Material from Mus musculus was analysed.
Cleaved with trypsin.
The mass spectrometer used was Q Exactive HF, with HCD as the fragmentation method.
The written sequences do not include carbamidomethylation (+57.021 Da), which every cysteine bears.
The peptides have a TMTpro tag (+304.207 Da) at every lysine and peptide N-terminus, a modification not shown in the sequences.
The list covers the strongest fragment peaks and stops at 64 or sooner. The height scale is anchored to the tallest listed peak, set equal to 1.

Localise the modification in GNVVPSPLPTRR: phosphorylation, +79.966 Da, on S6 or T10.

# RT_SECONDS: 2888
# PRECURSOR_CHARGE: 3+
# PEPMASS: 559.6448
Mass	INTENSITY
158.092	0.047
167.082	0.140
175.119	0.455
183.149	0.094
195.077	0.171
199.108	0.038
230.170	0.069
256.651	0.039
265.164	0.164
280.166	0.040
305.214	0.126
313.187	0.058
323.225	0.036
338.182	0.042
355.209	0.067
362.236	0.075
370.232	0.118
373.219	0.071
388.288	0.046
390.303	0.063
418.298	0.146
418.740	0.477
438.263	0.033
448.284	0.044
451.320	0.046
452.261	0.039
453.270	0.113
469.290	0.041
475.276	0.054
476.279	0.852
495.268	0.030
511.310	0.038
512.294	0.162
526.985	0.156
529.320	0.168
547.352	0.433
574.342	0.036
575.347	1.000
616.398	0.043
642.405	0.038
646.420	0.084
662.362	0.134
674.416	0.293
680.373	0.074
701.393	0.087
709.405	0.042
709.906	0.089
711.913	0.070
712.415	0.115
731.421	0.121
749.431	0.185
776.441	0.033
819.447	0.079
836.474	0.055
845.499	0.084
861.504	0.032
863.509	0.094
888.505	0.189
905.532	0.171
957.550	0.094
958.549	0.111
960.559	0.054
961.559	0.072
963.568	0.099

The assignment to S6 agrees with y4^2 at 265.164, y6^2 at 370.232 and y4 at 529.320, while the assignment to T10 does not. The modification sits at S6, so the peptide is GNVVPS(ph)PLPTRR.

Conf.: 99%
Peak assignments:
158.092 → y1-NH3
175.119 → y1
199.108 → int(PT)
256.651 → y4-NH3^2
265.164 → y4^2
305.214 → whole tag
313.187 → int(NVV)
355.209 → int(PTR)
362.236 → b1
370.232 → y6^2
448.284 → a2
453.270 → y8-H3PO4^2
476.279 → b2
511.310 → y4-H2O
512.294 → y4-NH3
526.985 → p-H3PO4^3
529.320 → y4
547.352 → a3
575.347 → b3
642.405 → y5
646.420 → a4
674.416 → b4
905.532 → y8-H3PO4